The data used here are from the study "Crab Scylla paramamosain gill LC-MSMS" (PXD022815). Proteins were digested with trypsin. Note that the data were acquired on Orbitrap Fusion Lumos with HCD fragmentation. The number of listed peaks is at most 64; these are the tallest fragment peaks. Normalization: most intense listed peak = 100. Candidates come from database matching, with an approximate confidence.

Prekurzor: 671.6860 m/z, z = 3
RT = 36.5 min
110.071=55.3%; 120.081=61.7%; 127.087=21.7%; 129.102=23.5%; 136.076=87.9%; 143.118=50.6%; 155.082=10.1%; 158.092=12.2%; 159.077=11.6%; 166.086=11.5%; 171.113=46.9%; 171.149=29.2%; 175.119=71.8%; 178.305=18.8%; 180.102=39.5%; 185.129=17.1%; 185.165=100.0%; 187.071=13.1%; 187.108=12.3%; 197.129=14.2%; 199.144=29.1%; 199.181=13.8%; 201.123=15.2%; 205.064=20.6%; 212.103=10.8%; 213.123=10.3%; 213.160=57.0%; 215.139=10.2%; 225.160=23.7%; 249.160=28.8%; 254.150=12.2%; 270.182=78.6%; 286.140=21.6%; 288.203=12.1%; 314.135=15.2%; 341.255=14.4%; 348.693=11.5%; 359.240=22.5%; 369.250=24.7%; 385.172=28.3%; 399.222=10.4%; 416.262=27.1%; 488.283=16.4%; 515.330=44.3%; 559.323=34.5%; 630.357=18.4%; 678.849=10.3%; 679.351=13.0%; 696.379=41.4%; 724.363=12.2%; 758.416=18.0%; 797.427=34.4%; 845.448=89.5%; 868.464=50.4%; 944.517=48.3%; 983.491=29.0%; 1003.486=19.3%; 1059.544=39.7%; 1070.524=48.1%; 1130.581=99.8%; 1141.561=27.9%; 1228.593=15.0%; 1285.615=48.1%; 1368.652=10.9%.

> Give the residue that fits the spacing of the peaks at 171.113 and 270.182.
Spacing 99.069 -> valine (V), residue mass 99.068.

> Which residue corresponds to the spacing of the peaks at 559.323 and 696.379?
Subtraction gives 137.056, which matches the residue mass of histidine (H) (137.059).

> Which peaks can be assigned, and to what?
110.071: imm. H | 143.118: a2 | 158.092: y1-NH3 | 171.113: b2 | 175.119: y1 | 270.182: b3 | 288.203: y2 | 341.255: a4 | 348.693: y6^2 | 359.240: y3 | 369.250: b4 | 488.283: y4 | 559.323: y5 | 679.351: y6-NH3 | 696.379: y6 | 797.427: y7 | 868.464: y8 | 983.491: y9 | 1070.524: y10 | 1141.561: y11 | 1228.593: y12 | 1285.615: y13 | 1368.652: y14-CH4SO

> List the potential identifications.
* GLVVVLM(+15.99)GSASDATHAEAIR | confident, 99%
Apparently also in the isolation window: LVADVSQDVAGLR, 2+, precursor 671.87. Ions: 213.160: b2 | 399.222: b4 | 416.262: y4 | 515.330: y5 | 630.357: y6 | 758.416: y7 | 845.448: y8 | 944.517: y9 | 1059.544: y10 | 1130.581: y11